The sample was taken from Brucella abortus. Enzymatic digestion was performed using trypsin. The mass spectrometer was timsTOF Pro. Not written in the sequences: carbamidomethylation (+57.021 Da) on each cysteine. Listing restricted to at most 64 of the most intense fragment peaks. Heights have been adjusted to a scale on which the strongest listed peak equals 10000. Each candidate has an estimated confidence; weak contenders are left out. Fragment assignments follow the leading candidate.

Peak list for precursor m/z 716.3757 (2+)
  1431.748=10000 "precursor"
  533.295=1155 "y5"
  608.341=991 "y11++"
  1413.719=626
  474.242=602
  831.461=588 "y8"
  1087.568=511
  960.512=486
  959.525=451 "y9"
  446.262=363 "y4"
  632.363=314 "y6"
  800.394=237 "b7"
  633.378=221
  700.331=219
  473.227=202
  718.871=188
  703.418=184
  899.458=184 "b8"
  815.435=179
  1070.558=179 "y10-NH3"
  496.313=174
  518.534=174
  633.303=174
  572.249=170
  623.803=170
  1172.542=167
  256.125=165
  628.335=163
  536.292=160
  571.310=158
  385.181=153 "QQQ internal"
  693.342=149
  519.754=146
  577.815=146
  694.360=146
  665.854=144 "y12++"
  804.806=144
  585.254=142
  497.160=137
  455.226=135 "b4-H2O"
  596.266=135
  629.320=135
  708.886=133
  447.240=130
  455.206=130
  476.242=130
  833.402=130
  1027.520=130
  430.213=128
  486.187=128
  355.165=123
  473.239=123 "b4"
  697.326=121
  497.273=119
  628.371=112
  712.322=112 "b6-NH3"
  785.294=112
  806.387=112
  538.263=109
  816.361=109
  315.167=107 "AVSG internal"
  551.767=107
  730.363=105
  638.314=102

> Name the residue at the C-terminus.
It is lysine (K).

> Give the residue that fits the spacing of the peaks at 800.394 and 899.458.
Between the peaks lies a gap of 99.064, matching valine (V), for which the residue mass is 99.068.

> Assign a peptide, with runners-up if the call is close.
TDKQQQAVSGELK, 99%